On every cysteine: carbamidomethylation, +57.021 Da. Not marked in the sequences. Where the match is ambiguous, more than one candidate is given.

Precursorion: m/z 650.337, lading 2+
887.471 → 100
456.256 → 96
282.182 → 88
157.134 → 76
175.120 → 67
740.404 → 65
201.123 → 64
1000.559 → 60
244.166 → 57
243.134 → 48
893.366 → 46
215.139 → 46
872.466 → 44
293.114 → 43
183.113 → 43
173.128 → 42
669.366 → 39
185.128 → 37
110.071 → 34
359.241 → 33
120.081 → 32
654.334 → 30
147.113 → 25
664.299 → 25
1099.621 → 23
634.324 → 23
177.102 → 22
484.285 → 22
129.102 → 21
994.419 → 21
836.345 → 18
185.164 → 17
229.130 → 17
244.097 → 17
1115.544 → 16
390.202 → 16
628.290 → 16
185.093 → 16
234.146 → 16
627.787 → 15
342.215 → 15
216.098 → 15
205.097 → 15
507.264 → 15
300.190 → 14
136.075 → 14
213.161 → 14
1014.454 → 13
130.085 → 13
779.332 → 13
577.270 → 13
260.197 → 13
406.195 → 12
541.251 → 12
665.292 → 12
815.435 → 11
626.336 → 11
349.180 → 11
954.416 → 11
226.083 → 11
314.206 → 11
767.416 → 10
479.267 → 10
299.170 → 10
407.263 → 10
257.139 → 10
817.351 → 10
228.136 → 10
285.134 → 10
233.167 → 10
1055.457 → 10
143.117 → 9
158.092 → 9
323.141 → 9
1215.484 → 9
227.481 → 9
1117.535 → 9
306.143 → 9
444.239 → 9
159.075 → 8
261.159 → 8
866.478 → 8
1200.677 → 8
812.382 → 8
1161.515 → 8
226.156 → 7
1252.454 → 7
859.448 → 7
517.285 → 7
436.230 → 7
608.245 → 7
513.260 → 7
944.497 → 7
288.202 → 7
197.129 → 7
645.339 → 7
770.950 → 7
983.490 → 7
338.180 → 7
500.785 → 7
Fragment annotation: y1 (147.113), y2 (244.166), y4 (517.285), y5 (645.339), y7 (815.435), y8 (872.466), y10 (1115.544), b2 (185.128), b3 (299.170), y1-H2O (129.102), y1-NH3 (130.085), y2-H2O (226.156), y9-H2O (983.490), a2 (157.134)
Best hit: ALNEGGLQCIPK
Match confidence: very likely
Not ruled out: n/a
Chemical formula: C55H94N16O18S | Intensity explained: 16% | Bond coverage: 8 of 11 | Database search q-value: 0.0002 | Taxon: Bos taurus

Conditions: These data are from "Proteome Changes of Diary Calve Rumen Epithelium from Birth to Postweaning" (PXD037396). Material from Bos taurus was analysed. Sample conditions: strain: Holstein; material: rumen epithelium. Enzyme used for proteolysis: trypsin. Run on Q Exactive HF, fragmented with HCD.